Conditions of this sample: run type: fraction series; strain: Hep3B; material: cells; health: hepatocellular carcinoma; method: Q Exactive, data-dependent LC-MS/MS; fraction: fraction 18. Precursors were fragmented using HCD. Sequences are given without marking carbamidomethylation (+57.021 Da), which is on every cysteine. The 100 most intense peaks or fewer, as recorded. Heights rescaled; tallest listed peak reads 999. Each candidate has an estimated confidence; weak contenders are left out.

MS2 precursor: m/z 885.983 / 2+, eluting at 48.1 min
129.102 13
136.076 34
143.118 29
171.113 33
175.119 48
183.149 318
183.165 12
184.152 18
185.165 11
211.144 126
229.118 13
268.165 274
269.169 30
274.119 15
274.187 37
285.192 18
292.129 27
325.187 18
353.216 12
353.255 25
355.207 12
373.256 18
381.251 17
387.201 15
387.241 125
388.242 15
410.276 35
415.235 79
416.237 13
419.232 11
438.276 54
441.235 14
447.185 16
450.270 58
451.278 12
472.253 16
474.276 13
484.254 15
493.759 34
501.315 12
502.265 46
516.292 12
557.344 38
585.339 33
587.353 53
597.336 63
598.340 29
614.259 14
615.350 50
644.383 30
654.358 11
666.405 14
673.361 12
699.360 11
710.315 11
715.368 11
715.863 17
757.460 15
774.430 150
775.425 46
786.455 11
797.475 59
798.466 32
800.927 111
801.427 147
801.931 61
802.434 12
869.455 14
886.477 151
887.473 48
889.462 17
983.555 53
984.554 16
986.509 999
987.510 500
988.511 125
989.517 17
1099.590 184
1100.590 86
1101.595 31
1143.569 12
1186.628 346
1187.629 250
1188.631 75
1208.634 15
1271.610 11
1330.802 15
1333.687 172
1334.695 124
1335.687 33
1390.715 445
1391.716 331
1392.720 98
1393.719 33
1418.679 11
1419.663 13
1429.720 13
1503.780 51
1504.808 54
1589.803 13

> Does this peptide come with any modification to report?
No.

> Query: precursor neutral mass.
In daltons, 1769.951, from (m/z − 1.00728) × 2.

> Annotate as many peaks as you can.
y1 (175.119), y2 (274.187), y3 (373.256), y4 (501.315), y6 (774.430), y7 (889.462), y8 (986.509), y8(2+) (493.759), y9 (1099.590), y10 (1186.628), y11 (1333.687), y12 (1390.715), y14(2+) (800.927), b2 (171.113), b3 (268.165), b4 (381.251), b5 (438.276), b6 (585.339), b7-18 (654.358), a2 (143.118), a4 (353.255), a5 (410.276), a6 (557.344), LP-28 internal (183.149), LP internal (211.144), GFS-18 internal (274.119), GFS internal (292.129), PIGF internal (415.235), PIGFS internal (502.265), PDCLQ internal (614.259), PIGFSL internal (615.350), LP-28 internal iso1 (184.152), b3 iso1 (269.169), PIGF internal iso1 (416.237), y14(2+) iso1 (801.427), y14(2+) iso2 (801.931), y14(2+) iso3 (802.434), y8 iso1 (987.510), y8 iso2 (988.511), y8 iso3 (989.517), y9 iso1 (1100.590), y9 iso2 (1101.595), y10 iso1 (1187.629), y10 iso2 (1188.631), y11 iso1 (1334.695), y11 iso2 (1335.687), y12 iso1 (1391.716), y12 iso2 (1392.720), y12 iso3 (1393.719)

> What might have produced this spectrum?
- GLPIGFSLPDCLQVVR | very high, 99%